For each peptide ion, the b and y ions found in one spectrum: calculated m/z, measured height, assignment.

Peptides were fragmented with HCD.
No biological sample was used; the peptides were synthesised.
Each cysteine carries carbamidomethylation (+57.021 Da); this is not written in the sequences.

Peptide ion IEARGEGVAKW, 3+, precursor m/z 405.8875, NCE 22
205.097: 9 (y1)
243.134: 11 (b2)
333.192: 3 (y2)
404.229: 4 (y3)
451.746: 2 (y8++)
487.264: 66 (y9++)
506.283: 2 (b10++)
551.786: 100 (y10++)
560.319: 2 (y5)
713.358: 2 (b7)
812.426: 1 (b8)
883.463: 3 (b9)

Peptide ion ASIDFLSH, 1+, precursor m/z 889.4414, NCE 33
156.077: 67 (y1)
159.076: 10 (b2)
243.109: 100 (y2)
272.160: 6 (b3)
356.193: 30 (y3)
387.187: 45 (b4)
503.261: 20 (y4)
534.256: 25 (b5)
618.288: 10 (y5)
647.340: 5 (b6)
731.372: 5 (y6)
734.372: 4 (b7)

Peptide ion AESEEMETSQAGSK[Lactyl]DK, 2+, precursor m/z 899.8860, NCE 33
147.113: 11 (y1)
201.087: 53 (b2)
262.140: 16 (y2)
288.119: 21 (b3)
417.162: 13 (b4)
462.256: 35 (y3)
546.204: 13 (b5)
549.288: 29 (y4)
606.309: 79 (y5)
677.346: 78 (y6)
805.405: 22 (y7)
892.437: 70 (y8)
993.485: 100 (y9)
1122.527: 81 (y10)
1253.568: 67 (y11)
1382.610: 33 (y12)
1511.653: 9 (y13)
1598.685: 14 (y14)

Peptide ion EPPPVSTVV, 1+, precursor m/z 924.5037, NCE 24
324.155: 3 (b3)
520.277: 7 (b5)
601.356: 2 (y6)
607.309: 7 (b6)
698.408: 100 (y7)
708.356: 10 (b7)
795.461: 8 (y8)
807.425: 35 (b8)

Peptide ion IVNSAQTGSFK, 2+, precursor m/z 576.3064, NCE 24
147.113: 1 (y1)
213.160: 37 (b2)
294.181: 1 (y2)
327.203: 8 (b3)
381.213: 1 (y3)
414.235: 3 (b4)
438.235: 4 (y4)
470.230: 10 (y9++)
485.272: 2 (b5)
519.764: 6 (y10++)
539.282: 6 (y5)
613.330: 1 (b6)
667.341: 10 (y6)
738.378: 13 (y7)
825.410: 19 (y8)
939.453: 100 (y9)
1038.521: 10 (y10)

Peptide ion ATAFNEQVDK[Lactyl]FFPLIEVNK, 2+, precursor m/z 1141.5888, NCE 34
147.113: 10 (y1)
244.129: 23 (b3)
261.156: 29 (y2)
360.224: 24 (y3)
489.267: 49 (y4)
602.351: 30 (y5)
812.488: 100 (y7)
959.556: 33 (y8)
1106.625: 12 (y9)
1306.741: 16 (y10)
1421.767: 26 (y11)

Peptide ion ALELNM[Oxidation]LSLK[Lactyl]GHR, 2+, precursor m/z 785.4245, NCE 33
175.119: 31 (y1)
185.128: 81 (b2)
312.178: 12 (y2)
314.171: 68 (b3)
369.199: 56 (y3)
427.255: 4 (b4)
515.279: 6 (y8++)
541.298: 5 (b5)
569.315: 40 (y4)
572.301: 12 (y9++)
628.843: 19 (y10++)
682.399: 35 (y5)
688.333: 7 (b6)
693.364: 10 (y11++)
749.906: 4 (y12++)
769.432: 100 (y6)
882.516: 71 (y7)
1029.551: 22 (y8)
1143.594: 46 (y9)
1256.678: 18 (y10)
1385.721: 8 (y11)

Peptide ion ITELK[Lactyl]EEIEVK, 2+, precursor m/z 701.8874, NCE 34
147.113: 33 (y1)
215.139: 53 (b2)
246.181: 36 (y2)
329.195: 10 (b5++)
344.182: 32 (b3)
375.224: 23 (y3)
457.266: 5 (b4)
473.758: 10 (y7++)
488.308: 31 (y4)
530.300: 14 (y8++)
617.350: 35 (y5)
645.345: 2 (y10++)
657.382: 4 (b5)
746.393: 91 (y6)
786.424: 6 (b6)
915.467: 6 (b7)
946.509: 100 (y7)
1059.593: 65 (y8)
1188.636: 67 (y9)
1289.683: 40 (y10)